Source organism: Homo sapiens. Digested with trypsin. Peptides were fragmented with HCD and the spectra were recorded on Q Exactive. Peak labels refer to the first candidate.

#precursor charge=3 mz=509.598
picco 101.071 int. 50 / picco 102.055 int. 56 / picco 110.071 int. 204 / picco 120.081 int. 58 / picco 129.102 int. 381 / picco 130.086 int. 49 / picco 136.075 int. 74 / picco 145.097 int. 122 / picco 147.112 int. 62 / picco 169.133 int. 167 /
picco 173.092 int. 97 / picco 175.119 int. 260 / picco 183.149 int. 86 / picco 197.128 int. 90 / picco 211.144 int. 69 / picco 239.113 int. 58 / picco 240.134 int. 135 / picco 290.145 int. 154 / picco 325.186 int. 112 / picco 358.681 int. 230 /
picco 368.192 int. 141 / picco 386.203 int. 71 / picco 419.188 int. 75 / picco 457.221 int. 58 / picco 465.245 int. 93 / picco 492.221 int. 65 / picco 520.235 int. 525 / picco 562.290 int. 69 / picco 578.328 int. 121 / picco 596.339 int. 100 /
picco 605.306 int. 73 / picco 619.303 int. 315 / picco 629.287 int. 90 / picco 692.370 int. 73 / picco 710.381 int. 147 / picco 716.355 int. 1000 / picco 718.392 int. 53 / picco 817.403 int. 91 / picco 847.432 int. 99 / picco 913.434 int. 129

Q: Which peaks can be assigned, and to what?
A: 175.12 = y1 | 290.15 = y2 | 419.19 = y3 | 520.24 = y4 | 619.30 = y5 | 716.36 = y6 | 358.68 = y6 2+ | 817.40 = y7 | 386.20 = b4 | 596.34 = b6 | 710.38 = b7 | 913.43 = y8-H2O | 457.22 = y8-H2O 2+ | 562.29 = y10-H2O 2+ | 240.13 = b2-H2O | 368.19 = b4-H2O | 465.25 = b5-H2O | 578.33 = b6-H2O | 692.37 = b7-H2O | 102.06 = a1 | 169.13 = internal PV-CO | 183.15 = internal PL-CO | 197.13 = internal PV | 211.14 = internal PL | 325.19 = internal PLN

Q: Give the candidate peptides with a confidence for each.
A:
1. EKGAPLNTPVTEDR: almost certain, 99%
Likely also present: TAELLNAC(cam)K, charge 2, m/z 510.26; its peaks: 147.11 = y1 | 173.09 = b2 | 492.22 = y4 | 605.31 = y5 | 718.39 = y6 | 847.43 = y7